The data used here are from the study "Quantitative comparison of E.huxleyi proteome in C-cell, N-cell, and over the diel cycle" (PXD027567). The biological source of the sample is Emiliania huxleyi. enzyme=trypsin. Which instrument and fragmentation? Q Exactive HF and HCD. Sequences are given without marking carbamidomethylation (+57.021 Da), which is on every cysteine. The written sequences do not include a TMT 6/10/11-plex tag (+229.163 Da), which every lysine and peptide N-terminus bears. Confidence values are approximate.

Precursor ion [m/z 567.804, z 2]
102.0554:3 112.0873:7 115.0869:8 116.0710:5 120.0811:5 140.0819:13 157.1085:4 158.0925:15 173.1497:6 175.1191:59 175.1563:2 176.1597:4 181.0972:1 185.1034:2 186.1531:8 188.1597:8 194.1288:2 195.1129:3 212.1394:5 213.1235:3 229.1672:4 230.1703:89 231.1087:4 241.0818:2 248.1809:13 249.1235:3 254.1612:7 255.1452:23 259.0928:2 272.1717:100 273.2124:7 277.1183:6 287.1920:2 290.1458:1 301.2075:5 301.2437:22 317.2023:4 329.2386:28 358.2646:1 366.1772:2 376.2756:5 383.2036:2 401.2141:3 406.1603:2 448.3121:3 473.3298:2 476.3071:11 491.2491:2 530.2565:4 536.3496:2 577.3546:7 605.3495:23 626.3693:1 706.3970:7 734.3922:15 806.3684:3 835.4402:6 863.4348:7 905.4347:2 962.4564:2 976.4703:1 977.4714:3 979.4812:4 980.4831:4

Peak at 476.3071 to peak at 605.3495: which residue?
Taking the difference yields 129.0424, in agreement with glutamate (E), residue mass 129.0426.

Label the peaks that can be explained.
175.1191 is y_1 +R; 272.1717 is y_2 +P; 401.2141 is y_3 +E; 530.2565 is y_4 +E; 806.3684 is y_6 +FE; 329.2386 is b_1 +V; 476.3071 is b_2 +F; 605.3495 is b_3 +E; 734.3922 is b_4 +E; 863.4348 is b_5 +E; 157.1085 is y_1-H2O; 158.0925 is y_1-NH3; 254.1612 is y_2-H2O; 255.1452 is y_2-NH3; 383.2036 is y_3-H2O; 301.2437 is a_1; 448.3121 is a_2; 577.3546 is a_3; 706.3970 is a_4; 835.4402 is a_5; 241.0818 is int EE-H2O; 249.1235 is int FE-CO; 259.0928 is int EE; 277.1183 is int FE; 406.1603 is int FEE; 102.0554 is immonium E; 112.0873 is immonium R-NH3; 120.0811 is immonium F; 230.1703 is tag ion

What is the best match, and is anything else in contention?
VFEEEPR
ID confidence: confident

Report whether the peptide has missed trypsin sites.
Missed cleavages: none.

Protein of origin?
Uncharacterized protein (EHUX00137_LOCUS8360, A0A7S3RUL3), residues 497 to 503.